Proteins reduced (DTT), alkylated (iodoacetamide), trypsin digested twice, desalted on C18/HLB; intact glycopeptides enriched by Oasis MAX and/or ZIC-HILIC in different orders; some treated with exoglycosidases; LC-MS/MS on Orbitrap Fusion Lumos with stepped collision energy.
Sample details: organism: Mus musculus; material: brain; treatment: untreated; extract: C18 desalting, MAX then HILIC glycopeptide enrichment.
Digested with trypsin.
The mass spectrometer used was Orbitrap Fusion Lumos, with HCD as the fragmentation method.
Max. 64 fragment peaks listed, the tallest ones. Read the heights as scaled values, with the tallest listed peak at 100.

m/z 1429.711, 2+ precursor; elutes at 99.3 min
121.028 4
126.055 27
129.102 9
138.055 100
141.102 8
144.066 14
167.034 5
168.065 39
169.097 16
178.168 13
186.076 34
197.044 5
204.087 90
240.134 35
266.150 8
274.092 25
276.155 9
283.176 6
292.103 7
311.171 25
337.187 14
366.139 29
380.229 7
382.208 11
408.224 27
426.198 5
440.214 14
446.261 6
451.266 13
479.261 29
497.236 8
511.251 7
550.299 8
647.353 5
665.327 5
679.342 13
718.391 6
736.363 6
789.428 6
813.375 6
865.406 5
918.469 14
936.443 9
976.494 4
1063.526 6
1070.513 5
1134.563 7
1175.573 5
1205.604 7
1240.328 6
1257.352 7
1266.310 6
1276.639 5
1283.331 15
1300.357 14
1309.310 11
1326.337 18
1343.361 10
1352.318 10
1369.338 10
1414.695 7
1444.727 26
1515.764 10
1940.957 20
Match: APAPAAPAAAEPQAEAPAAAASSEQSVAVKE
Chance of being right: 99%
Lower-ranked matches: nothing close
Molecular formula: C122H196N34O45; Monoisotopic mass: 2857.4094 Da; Matched intensity: 38%; Backbone bonds with an ion: 18 of 30; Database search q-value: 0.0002; Taxon: Mus musculus; Residues the ladder does not order: A1-P2, P7-A8, P12-E15, P17-A18, S23-V27, A28-V29, K30-E31
Explained peaks: 141.102 [a2]; 169.097 [b2]; 240.134 [b3]; 266.150 [internal-PAP]; 276.155 [y2]; 311.171 [internal-APAA]; 337.187 [b4]; 380.229 [a5]; 382.208 [internal-PAAAA]; 408.224 [b5]; 426.198 [internal-AEPQ]; 440.214 [internal-PAAAE]; 446.261 [y4]; 451.266 [a6]; 479.261 [b6]; 497.236 [internal-PQAEA]; 647.353 [b8]; 718.391 [b9]; 789.428 [b10]; 918.469 [b11]; 976.494 [y9]; 1063.526 [y10]; 1134.563 [y11]; 1205.604 [y12]; 1276.639 [y13]; 1414.695 [b16]; 1444.727 [y15]; 1515.764 [y16]; 1940.957 [y20]